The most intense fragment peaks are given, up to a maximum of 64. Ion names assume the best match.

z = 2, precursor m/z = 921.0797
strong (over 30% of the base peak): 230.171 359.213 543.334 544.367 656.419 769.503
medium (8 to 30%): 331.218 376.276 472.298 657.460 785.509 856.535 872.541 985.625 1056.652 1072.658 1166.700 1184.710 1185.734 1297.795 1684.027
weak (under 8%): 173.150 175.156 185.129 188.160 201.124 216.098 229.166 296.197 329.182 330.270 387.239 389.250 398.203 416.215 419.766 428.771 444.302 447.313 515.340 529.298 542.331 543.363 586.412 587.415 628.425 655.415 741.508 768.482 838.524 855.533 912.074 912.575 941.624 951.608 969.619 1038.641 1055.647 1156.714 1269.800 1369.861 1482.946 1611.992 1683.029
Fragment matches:
ion	m/z
internal LA	185.129
internal LS	201.124
internal SQ	216.098
whole tag	230.171
internal LSQ	329.182
a1	331.218
b1	359.213
y1	376.276
internal SLSQ	416.215
a2	444.302
y2	447.313
b2	472.298
a3	515.340
b3	543.334
y3	544.367
a4	628.425
b4	656.419
a5	741.508
y5-NH3	768.482
b5	769.503
y5	785.509
b6-H2O	838.524
b6	856.535
y6	872.541
parent-H2O²⁺	912.074
parent-NH3²⁺	912.575
a7	941.624
b7-H2O	951.608
b7	969.619
y7	985.625
b8-H2O	1038.641
b8	1056.652
y8	1072.658
a9	1156.714
b9-H2O	1166.700
b9	1184.710
y9	1185.734
a10	1269.800
b10	1297.795
y11	1369.861
y12	1482.946
Proposed peptides:
  (+229.16)-ELALLSLSQLPAK(+229.16) | 99%
Modified residues: a TMT 6/10/11-plex tag on the N-terminus and a TMT 6/10/11-plex tag on K13
Precursor error: +0.5 ppm
Explained intensity: 89%
Backbone bonds with an ion: 12 of 12
Source protein: Transcription antitermination protein NusB (nusB, Q8GIR7)
Position in protein: 9-21
Observed mass: 1840.145 Da

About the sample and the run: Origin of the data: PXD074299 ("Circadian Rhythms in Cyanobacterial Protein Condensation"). This one is from Synechococcus elongatus PCC 7942 = FACHB-805. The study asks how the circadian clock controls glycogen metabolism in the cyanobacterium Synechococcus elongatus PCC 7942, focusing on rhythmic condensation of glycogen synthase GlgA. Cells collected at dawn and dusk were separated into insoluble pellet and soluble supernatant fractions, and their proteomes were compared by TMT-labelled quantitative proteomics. Conditions of this sample: strain: PCC 7942; time: dusk; extract: insoluble pellet fraction. Digestion of the proteins employed trypsin. Run on Orbitrap Fusion Lumos, fragmented with HCD.